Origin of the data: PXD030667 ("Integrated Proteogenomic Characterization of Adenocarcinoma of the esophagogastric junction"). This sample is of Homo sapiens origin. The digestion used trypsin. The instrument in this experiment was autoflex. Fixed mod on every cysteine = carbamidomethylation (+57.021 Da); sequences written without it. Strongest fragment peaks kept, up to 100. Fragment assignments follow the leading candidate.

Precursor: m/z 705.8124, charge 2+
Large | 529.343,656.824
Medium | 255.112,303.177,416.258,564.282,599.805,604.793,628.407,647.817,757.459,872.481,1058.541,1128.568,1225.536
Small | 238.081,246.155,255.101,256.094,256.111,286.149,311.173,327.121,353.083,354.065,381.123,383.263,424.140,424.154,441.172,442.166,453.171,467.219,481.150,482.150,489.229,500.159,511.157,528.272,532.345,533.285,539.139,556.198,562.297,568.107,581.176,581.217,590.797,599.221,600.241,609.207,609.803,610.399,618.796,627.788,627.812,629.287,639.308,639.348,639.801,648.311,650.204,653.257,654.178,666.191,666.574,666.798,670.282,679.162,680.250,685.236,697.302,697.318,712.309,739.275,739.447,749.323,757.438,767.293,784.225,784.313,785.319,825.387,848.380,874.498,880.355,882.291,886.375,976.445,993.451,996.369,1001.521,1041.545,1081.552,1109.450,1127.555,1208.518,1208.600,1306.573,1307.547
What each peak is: y2 246.155; b3-H3PO4 255.112; y3-NH3 286.149; y3 303.177; b3 353.083; internal VLLG 383.263; y4 416.258; b5-H3PO4 441.172; y5 529.343; b5 539.139; b6-H3PO4 556.198; y11-H3PO4²⁺ 564.282; y12-H3PO4²⁺ 599.805; y6 628.407; b6 654.178; p-H3PO4²⁺ 656.824; b7-H3PO4 685.236; p-NH3²⁺ 697.302; y7-H2O 739.447; y7 757.459; b8-H3PO4 784.313; y8 872.481; b8 882.291; y9 1001.521; y10 1058.541; y11-H3PO4 1127.555; y11-NH3 1208.518; y11 1225.536
Proposed peptide: NAS(+79.97)GEDEVLLGAR, probability 0.99
Modifications: phosphorylation on S3
Molecular formula: C54H92N17O25P
Monoisotopic mass: 1409.6188 Da
Precursor error: -6.1 ppm
Explained intensity: 59%
Cleavages seen: 10 of 12
Measured neutral mass: 1409.610 Da
Residues whose order the peaks leave open: N1-A2, A12-R13